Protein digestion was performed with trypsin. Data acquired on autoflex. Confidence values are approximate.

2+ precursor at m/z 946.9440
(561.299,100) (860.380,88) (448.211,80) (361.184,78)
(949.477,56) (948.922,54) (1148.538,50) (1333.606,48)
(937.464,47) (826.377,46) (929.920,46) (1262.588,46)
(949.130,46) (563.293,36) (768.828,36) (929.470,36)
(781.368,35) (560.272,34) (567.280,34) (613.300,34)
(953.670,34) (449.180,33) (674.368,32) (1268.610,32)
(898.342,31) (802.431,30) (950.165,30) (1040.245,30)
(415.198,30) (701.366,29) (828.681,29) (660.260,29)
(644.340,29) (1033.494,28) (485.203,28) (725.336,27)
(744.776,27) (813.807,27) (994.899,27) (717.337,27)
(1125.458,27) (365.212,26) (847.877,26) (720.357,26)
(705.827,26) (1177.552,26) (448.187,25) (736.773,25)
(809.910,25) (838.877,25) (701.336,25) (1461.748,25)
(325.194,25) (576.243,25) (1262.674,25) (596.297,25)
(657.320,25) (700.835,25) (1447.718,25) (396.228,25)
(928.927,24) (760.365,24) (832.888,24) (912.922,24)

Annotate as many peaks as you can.
y3 = 361.18, y4 = 448.21, b5 = 560.27, y5 = 561.30, b6-H2O = 613.30, y14²⁺ = 781.37, y7 = 802.43, b8 = 860.38, y9 = 1033.49, y10 = 1148.54, y11 = 1262.59, y12 = 1333.61

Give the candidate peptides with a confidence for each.
SLMDLANDAC[+57.0215]QLLSGER (prob. 0.99)

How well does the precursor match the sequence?
theoretical_mz=946.9457; error=-1.8 ppm.

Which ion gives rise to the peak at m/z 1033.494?
m/z 1033.494 represents y9, namely the last 9 residues (ACQLLSGER), charge 1+.